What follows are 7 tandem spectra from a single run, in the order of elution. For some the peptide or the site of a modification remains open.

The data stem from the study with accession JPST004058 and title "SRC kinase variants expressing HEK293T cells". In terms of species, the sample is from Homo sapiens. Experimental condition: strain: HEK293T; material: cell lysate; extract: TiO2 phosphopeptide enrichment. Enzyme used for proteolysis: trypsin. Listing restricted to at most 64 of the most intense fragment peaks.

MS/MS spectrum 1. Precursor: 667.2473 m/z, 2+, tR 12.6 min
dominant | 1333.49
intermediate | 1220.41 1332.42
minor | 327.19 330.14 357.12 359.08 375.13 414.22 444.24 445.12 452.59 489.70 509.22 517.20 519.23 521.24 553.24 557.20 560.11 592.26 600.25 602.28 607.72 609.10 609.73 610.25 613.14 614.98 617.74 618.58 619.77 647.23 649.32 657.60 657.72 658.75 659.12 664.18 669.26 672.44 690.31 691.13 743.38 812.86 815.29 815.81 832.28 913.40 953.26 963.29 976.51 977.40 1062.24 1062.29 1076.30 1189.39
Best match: LY[Phospho]SY[Phospho]KPC[Carbamidomethyl]DK
Confidence: moderate
Also possible: LY[Phospho]S[Phospho]YKPC[Carbamidomethyl]DK - very low
Peak labels (top candidate):
- 1333.49: precursor
- 1220.41: y(8)
- 357.12: b(2)
- 519.23: y(4)
- 815.29: b(5)

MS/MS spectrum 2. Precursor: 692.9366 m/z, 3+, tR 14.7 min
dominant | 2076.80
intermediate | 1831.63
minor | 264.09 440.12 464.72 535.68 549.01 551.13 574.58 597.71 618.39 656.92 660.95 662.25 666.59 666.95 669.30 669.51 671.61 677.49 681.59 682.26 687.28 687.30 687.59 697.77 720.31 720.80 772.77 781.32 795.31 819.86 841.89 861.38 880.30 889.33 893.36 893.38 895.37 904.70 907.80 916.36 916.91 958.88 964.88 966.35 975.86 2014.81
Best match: C[Carbamidomethyl]MM[Oxidation]AQY[Phospho]NRHDSPEDVK
Confidence: low
Also possible: C[Carbamidomethyl]MM[Oxidation]AQYNRHDS[Phospho]PEDVK - very low
Peak labels (top candidate):
- 2076.80: precursor
- 1831.63: b(14)
- 893.36: y(14)++
- 819.86: y(13)++
- 907.80: b(14)-NH3++
- 671.61: precursor-CH4SO+++
- 720.31: y(11)++
- 958.88: y(15)++

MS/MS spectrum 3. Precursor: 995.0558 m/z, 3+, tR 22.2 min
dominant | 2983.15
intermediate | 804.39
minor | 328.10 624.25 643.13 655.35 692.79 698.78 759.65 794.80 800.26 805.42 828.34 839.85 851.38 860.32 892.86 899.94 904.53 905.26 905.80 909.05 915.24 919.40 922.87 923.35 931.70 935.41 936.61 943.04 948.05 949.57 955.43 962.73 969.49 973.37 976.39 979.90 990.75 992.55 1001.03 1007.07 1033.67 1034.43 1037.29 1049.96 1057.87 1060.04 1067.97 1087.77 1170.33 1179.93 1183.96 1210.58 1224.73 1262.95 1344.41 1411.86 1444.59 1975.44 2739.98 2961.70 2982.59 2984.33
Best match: MEIDES[Phospho]NAGSSKEEAGETS[Phospho]PADESGAPK
Confidence: very low
Also possible: MEIDESNAGSS[Phospho]KEEAGETS[Phospho]PADESGAPK - very low; MEIDESNAGS[Phospho]SKEEAGETS[Phospho]PADESGAPK - very low; MEIDES[Phospho]NAGSSKEEAGETSPADES[Phospho]GAPK - very low
Peak labels (top candidate):
- 2983.15: precursor
- 2739.98: b(26)
- 922.87: b(17)++
- 935.41: y(18)++
- 1262.95: b(23)++
- 698.78: y(14)++
- 973.37: b(18)++
- 1034.43: y(21)-NH3++

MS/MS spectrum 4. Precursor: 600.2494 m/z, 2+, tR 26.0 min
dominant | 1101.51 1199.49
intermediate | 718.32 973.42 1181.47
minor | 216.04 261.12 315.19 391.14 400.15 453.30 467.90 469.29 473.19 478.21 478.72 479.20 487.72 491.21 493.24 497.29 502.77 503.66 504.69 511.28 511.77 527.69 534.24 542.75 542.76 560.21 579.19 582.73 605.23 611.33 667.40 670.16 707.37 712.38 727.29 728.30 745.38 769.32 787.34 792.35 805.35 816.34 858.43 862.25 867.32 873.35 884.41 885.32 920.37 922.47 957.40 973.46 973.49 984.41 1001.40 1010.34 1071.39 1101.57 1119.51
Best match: KWS[Phospho]LNTY[Phospho]K
Confidence: very high
Peak labels:
- 1199.49: precursor
- 973.42: y(7)-H3PO4
- 718.32: y(5)
- 787.34: y(6)-H3PO4
- 792.35: b(6)-H2O
- 605.23: y(4)
- 497.29: b(4)-H3PO4
- 1071.39: y(7)
- 315.19: b(2)
- 712.38: b(6)-H3PO4
- 867.32: y(6)-H2O
- 527.69: y(7)-NH3++
- 611.33: b(5)-H3PO4
- 478.21: b(7)-H3PO4++
- 216.04: Y(ph) immonium
- 473.19: y(3)-H2O
- 885.32: y(6)

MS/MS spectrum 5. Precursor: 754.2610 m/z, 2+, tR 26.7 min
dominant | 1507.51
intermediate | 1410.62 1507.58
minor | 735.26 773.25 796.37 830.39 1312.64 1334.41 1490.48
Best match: RY[Phospho]EEDMY[Phospho]WR
Confidence: low
Peak labels:
- 1507.51: precursor
- 735.26: y(4)
- 1334.41: y(8)-NH3
- 773.25: b(5)

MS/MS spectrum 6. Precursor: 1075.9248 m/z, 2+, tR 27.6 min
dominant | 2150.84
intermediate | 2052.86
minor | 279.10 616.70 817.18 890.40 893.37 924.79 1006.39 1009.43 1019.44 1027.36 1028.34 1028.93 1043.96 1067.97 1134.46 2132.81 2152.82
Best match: DYLLS[Phospho]ESEDEGDNDGERK
Confidence: very low
Also possible: DYLLSES[Phospho]EDEGDNDGERK - very low; DY[Phospho]LLSESEDEGDNDGERK - very low
Peak labels (top candidate):
- 2150.84: precursor
- 279.10: b(2)
- 1019.44: y(9)
- 890.40: y(8)
- 1134.46: y(10)

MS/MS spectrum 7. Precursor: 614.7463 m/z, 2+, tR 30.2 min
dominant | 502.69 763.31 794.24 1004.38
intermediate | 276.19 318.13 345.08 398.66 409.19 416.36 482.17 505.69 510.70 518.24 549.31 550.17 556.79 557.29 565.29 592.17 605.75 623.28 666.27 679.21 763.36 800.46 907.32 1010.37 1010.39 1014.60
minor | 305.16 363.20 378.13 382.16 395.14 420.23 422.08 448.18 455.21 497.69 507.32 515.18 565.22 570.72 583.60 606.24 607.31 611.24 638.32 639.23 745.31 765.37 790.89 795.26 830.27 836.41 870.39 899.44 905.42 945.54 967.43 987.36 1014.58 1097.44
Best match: AFSC[Carbamidomethyl]PTY[Phospho]FR
Confidence: very high
Peak labels:
- 763.31: y(5)
- 666.27: y(4)
- 1010.37: y(7)
- 907.32: b(7)
- 505.69: y(7)++
- 605.75: precursor-H2O++
- 606.24: precursor-NH3++
- 395.14: int FSC[Carbamidomethyl]
- 570.72: y(8)-NH3++
- 745.31: y(5)-H2O
- 382.16: y(5)++
- 565.22: y(3)
- 305.16: y(2)-NH3